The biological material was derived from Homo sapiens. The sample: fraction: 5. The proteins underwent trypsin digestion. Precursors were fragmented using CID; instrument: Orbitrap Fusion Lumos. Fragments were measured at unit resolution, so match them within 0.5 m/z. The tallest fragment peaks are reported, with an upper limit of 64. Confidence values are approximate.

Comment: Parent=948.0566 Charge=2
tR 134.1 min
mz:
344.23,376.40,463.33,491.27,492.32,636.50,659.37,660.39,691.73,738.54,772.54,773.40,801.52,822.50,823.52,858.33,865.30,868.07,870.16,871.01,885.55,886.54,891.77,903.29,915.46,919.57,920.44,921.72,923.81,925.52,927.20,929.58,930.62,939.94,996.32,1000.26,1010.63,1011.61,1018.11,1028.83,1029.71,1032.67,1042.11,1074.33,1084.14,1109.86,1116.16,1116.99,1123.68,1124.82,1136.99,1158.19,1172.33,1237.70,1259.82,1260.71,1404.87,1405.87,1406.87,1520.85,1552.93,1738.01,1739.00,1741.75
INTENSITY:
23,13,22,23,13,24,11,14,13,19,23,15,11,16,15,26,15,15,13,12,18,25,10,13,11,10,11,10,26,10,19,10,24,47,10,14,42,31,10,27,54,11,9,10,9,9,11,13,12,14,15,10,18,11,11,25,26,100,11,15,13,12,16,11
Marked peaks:
- 376.40: y1
- 636.50: y3
- 822.50: y5
- 1010.63: y7
- 1123.68: y8
- 1404.87: y11
- 344.23: b1
- 491.27: b2
- 659.37: b4
- 772.54: b5
- 885.55: b6
- 1259.82: b10
- 463.33: a2
- 939.94: p-NH3 2+
- 773.40: b5 13C
- 1011.61: y7 13C
Possible identities:
1. (tmt)-NFPALLSTGEFLK(tmt) - secure, 99%
Elemental formula: C84[13C]8H145N17[15N]2O23 | Monoisotopic mass: 1894.0970 Da | Error: +0.9 ppm | Explained intensity: 31% | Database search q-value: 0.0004 | Precursor neutral mass: 1894.099 Da | Order not fixed by the main ion series: P3-A4, S7-T8, G9-E10, F11-L12